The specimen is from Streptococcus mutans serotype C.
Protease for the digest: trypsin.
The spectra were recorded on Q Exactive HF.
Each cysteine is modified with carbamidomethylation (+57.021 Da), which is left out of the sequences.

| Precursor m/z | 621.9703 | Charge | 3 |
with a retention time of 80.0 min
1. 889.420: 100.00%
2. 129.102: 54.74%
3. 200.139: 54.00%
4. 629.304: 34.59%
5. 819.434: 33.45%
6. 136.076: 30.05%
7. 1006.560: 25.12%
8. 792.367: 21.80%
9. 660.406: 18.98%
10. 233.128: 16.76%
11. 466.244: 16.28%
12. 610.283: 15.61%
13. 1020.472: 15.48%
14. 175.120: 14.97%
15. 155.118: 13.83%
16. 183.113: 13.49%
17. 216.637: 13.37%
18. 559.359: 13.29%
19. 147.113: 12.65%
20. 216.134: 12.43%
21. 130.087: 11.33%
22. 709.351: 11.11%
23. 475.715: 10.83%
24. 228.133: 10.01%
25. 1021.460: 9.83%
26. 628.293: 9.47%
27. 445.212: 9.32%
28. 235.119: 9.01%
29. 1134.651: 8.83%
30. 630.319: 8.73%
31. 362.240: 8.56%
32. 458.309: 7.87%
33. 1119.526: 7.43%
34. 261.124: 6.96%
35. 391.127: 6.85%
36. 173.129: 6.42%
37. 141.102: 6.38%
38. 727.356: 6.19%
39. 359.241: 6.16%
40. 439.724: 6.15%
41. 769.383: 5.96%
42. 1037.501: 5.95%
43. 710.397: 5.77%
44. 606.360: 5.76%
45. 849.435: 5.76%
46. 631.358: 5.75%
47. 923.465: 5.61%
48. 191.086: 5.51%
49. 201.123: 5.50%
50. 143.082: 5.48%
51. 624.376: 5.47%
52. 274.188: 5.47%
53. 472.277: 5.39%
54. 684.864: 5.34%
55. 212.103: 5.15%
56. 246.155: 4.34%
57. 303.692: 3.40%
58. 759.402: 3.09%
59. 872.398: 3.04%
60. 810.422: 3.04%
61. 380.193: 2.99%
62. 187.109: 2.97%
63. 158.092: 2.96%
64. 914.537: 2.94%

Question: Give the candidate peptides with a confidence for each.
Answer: ASAETVSVVMPYYGYAR [high, 99%]

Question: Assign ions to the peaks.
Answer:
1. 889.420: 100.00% [y7]
2. 129.102: 54.74% [?]
3. 200.139: 54.00% [?]
4. 629.304: 34.59% [y5]
5. 819.434: 33.45% [?]
6. 136.076: 30.05% [immonium Y]
7. 1006.560: 25.12% [?]
8. 792.367: 21.80% [y6]
9. 660.406: 18.98% [?]
10. 233.128: 16.76% [?]
11. 466.244: 16.28% [y4]
12. 610.283: 15.61% [?]
13. 1020.472: 15.48% [y8]
14. 175.120: 14.97% [y1]
15. 155.118: 13.83% [?]
16. 183.113: 13.49% [?]
17. 216.637: 13.37% [?]
18. 559.359: 13.29% [?]
19. 147.113: 12.65% [?]
20. 216.134: 12.43% [?]
21. 130.087: 11.33% [?]
22. 709.351: 11.11% [?]
23. 475.715: 10.83% [?]
24. 228.133: 10.01% [?]
25. 1021.460: 9.83% [?]
26. 628.293: 9.47% [b7-18]
27. 445.212: 9.32% [y7^2]
28. 235.119: 9.01% [?]
29. 1134.651: 8.83% [?]
30. 630.319: 8.73% [?]
31. 362.240: 8.56% [?]
32. 458.309: 7.87% [?]
33. 1119.526: 7.43% [y9]
34. 261.124: 6.96% [?]
35. 391.127: 6.85% [?]
36. 173.129: 6.42% [?]
37. 141.102: 6.38% [?]
38. 727.356: 6.19% [b8-18]
39. 359.241: 6.16% [?]
40. 439.724: 6.15% [?]
41. 769.383: 5.96% [?]
42. 1037.501: 5.95% [?]
43. 710.397: 5.77% [?]
44. 606.360: 5.76% [?]
45. 849.435: 5.76% [?]
46. 631.358: 5.75% [?]
47. 923.465: 5.61% [?]
48. 191.086: 5.51% [?]
49. 201.123: 5.50% [?]
50. 143.082: 5.48% [?]
51. 624.376: 5.47% [?]
52. 274.188: 5.47% [?]
53. 472.277: 5.39% [?]
54. 684.864: 5.34% [?]
55. 212.103: 5.15% [b3-18]
56. 246.155: 4.34% [y2]
57. 303.692: 3.40% [?]
58. 759.402: 3.09% [?]
59. 872.398: 3.04% [y7-17]
60. 810.422: 3.04% [?]
61. 380.193: 2.99% [?]
62. 187.109: 2.97% [?]
63. 158.092: 2.96% [y1-17]
64. 914.537: 2.94% [?]
Looks chimeric with: NISMGDLKGTLEMISKK/3 at m/z 622.33, with y1 at 147.11 | b2 at 228.13 | y3 at 362.24 | y5 at 606.36 | y9 at 1006.56 | y10 at 1134.65